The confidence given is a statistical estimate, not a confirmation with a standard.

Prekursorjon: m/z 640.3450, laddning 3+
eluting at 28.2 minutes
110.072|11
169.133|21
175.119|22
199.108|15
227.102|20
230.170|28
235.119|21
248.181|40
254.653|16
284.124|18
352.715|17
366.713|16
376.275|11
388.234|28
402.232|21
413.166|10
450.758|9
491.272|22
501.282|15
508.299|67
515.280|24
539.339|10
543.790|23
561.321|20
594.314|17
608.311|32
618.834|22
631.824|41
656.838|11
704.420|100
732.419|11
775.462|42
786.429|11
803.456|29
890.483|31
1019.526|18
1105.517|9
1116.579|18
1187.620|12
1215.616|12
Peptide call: (+229.16)-RATSSAPEGEPVPHVR - 99%
Modifications: a TMT 6/10/11-plex tag on the N-terminus | Formula: C79[13C]4H136N25[15N]O26 | Theoretical neutral mass: 1918.0224 Da | Bonds covered: 9 of 15 | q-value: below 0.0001 | Taxon: Equus caballus | Observed mass: 1918.013 Da
Peak assignments: 175.119 [y1]; 508.299 [y4]; 254.653 [y4^2]; 704.420 [y6]; 352.715 [y6^2]; 890.483 [y8]; 1019.526 [y9]; 1116.579 [y10]; 1187.620 [y11]; 594.314 [y11^2]; 732.419 [b5]; 366.713 [b5^2]; 803.456 [b6]; 402.232 [b6^2]; 450.758 [b7^2]; 515.280 [b8^2]; 543.790 [b9^2]; 1215.616 [b10]; 608.311 [b10^2]; 656.838 [b11^2]; 491.272 [y4-NH3]; 786.429 [b6-NH3]; 775.462 [a6]; 199.108 [internal-PE-CO]; 227.102 [internal-PE]; 235.119 [internal-PH]; 284.124 [internal-PEG]; 413.166 [internal-PEGE]; 110.072 [Imm-H]; 230.170 [intact tag]

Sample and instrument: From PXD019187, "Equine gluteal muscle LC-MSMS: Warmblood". The sample was prepared from Equus caballus. The proteins underwent trypsin digestion. Acquisition instrument: Q Exactive HF.